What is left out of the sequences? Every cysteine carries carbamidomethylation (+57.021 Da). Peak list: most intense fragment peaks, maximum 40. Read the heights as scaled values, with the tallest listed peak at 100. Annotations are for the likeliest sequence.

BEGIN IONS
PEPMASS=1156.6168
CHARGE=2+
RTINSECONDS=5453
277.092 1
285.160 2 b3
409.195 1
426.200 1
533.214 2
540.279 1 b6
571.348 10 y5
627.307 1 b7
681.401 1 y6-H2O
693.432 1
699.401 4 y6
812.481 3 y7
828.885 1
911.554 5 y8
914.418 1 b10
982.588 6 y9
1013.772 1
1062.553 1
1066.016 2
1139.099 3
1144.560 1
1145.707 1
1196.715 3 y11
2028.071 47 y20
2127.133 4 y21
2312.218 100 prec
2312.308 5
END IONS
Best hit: NAVPASSTGEAMTLAVLQPVLDK [0.99]
PTMs: none
Bond coverage: 11 of 22
Protein: Uncharacterized protein (A0A6M4B9K2)
Order not shown by the fragments: N1-A2, P4-S6, T8-E10, A11-M12, T13-L14, P19-K23

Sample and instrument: Proteolytic enzyme: trypsin. The peptides were measured on timsTOF HT.